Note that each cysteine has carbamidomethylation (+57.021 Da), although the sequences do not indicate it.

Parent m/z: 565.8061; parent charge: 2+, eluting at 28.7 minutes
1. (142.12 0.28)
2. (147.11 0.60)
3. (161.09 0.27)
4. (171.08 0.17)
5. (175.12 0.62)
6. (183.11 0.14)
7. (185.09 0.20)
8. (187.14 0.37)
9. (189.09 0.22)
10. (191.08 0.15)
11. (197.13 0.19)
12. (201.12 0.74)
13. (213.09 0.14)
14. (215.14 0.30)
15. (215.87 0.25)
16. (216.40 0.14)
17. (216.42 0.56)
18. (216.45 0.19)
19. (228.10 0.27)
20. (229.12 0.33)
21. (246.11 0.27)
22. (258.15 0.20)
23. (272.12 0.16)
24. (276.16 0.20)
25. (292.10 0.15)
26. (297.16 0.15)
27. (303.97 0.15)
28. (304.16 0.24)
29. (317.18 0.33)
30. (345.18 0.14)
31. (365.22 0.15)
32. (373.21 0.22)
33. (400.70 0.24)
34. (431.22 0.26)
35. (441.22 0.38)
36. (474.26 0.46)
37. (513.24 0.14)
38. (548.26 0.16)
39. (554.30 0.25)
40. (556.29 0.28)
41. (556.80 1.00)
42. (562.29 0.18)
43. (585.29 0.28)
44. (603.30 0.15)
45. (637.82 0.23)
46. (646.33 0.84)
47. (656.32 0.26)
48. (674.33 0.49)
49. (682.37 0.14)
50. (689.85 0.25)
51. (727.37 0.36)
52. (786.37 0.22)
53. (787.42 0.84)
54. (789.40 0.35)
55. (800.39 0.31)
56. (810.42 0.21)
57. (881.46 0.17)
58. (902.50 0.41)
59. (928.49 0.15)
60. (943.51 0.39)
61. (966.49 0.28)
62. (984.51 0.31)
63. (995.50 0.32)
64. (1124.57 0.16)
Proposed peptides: {"EVIDRELEK": 0.90}
Chemical formula: C48H83N13O18
Calculated monoisotopic mass: 1129.5979 Da
Explained intensity: 23%
Cleavages seen: 4 of 8
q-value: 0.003
From protein: Collagen beta(1-O)galactosyltransferase 2 (COLGALT2, F1N0V8)
Protein's organism: Bos taurus
Peaks accounted for:
1. (142.12 0.28) none
2. (147.11 0.60) y1
3. (161.09 0.27) none
4. (171.08 0.17) none
5. (175.12 0.62) none
6. (183.11 0.14) none
7. (185.09 0.20) none
8. (187.14 0.37) none
9. (189.09 0.22) none
10. (191.08 0.15) none
11. (197.13 0.19) none
12. (201.12 0.74) a2
13. (213.09 0.14) none
14. (215.14 0.30) none
15. (215.87 0.25) none
16. (216.40 0.14) none
17. (216.42 0.56) none
18. (216.45 0.19) none
19. (228.10 0.27) none
20. (229.12 0.33) b2
21. (246.11 0.27) none
22. (258.15 0.20) y2-H2O
23. (272.12 0.16) none
24. (276.16 0.20) y2
25. (292.10 0.15) none
26. (297.16 0.15) none
27. (303.97 0.15) none
28. (304.16 0.24) none
29. (317.18 0.33) none
30. (345.18 0.14) none
31. (365.22 0.15) none
32. (373.21 0.22) none
33. (400.70 0.24) none
34. (431.22 0.26) none
35. (441.22 0.38) none
36. (474.26 0.46) none
37. (513.24 0.14) none
38. (548.26 0.16) none
39. (554.30 0.25) none
40. (556.29 0.28) none
41. (556.80 1.00) precursor-H2O^2
42. (562.29 0.18) none
43. (585.29 0.28) none
44. (603.30 0.15) none
45. (637.82 0.23) none
46. (646.33 0.84) none
47. (656.32 0.26) none
48. (674.33 0.49) none
49. (682.37 0.14) none
50. (689.85 0.25) none
51. (727.37 0.36) none
52. (786.37 0.22) none
53. (787.42 0.84) none
54. (789.40 0.35) y6
55. (800.39 0.31) none
56. (810.42 0.21) none
57. (881.46 0.17) none
58. (902.50 0.41) y7
59. (928.49 0.15) none
60. (943.51 0.39) none
61. (966.49 0.28) b8-H2O
62. (984.51 0.31) b8
63. (995.50 0.32) none
64. (1124.57 0.16) none

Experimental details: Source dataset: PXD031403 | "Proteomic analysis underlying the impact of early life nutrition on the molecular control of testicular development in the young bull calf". Sampled organism(s): Bos taurus. Experimental condition: material: testes parenchyma. Protease used: trypsin. Tandem mass spectra were obtained on Q Exactive by means of HCD fragmentation.